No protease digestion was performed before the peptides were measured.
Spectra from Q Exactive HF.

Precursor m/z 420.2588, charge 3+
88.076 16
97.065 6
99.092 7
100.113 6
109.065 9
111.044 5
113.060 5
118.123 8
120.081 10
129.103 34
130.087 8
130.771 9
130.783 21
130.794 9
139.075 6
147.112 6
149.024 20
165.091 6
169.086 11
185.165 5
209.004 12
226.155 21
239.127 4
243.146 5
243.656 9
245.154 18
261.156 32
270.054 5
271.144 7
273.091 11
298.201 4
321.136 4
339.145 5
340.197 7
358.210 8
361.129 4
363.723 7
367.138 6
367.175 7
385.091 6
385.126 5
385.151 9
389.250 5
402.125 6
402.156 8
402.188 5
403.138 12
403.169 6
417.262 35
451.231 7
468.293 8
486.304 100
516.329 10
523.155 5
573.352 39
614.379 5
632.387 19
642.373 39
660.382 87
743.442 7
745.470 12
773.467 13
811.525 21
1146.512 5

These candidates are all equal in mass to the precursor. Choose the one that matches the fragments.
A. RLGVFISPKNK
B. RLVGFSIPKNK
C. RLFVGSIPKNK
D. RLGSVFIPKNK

Candidate C, RLFVGSIPKNK. Matches among the b and y ions: 7 for A, 8 for B, 11 for C and 7 for D.

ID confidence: 99%
Fragment ions: y1 at 147.112, y2 at 261.156, y3 at 389.250, y4 at 486.304, y4++ at 243.656, y7 at 743.442, b3 at 417.262, b4 at 516.329, b5 at 573.352, b6 at 660.382, b7 at 773.467, y1-H2O at 129.103, y1-NH3 at 130.087, y2-H2O at 243.146, y4-H2O at 468.293, b6-H2O at 642.373, a6 at 632.387, a7 at 745.470, internal-PK at 226.155, internal-PKN at 340.197, F immonium at 120.081